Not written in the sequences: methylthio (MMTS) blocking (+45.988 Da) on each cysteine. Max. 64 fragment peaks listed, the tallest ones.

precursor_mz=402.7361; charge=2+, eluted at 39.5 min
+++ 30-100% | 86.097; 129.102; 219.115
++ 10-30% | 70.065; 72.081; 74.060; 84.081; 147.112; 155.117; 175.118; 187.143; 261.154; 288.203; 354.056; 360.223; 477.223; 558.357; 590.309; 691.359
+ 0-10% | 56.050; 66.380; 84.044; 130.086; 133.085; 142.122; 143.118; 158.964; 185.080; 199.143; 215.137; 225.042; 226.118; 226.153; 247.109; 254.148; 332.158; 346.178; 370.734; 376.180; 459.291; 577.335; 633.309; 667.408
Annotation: 147.112: y(1) | 261.154: y(2) | 360.223: y(3) | 459.291: y(4) | 558.357: y(5) | 247.109: b(2) | 346.178: b(3) | 129.102: y(1)-H2O | 130.086: y(1)-NH3 | 219.115: a(2) | 370.734: precursor-CH4SO++ | 72.081: imm(V) | 84.081: imm(K-NH3)
ID: M[+15.9949]VVVVNK
Est. probability: 99%
Also possible: none
Modified residues: oxidation on M1; Formula: C35H65N9O10S; Precursor error: +0.2 ppm; Bonds covered: 5 of 6; Source protein: Eukaryotic peptide chain release factor GTP-binding subunit (SUP35, P05453); Position in protein: 401-407; Protein's organism: Saccharomyces cerevisiae; Order taken from the database: M1-V2

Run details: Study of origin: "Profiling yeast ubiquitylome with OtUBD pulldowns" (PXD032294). Species sampled: Saccharomyces cerevisiae. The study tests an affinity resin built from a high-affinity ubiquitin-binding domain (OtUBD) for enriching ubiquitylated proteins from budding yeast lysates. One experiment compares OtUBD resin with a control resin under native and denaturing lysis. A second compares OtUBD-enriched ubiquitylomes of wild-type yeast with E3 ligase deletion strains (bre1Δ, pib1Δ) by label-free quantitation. Digested with trypsin. Data were collected on Q Exactive.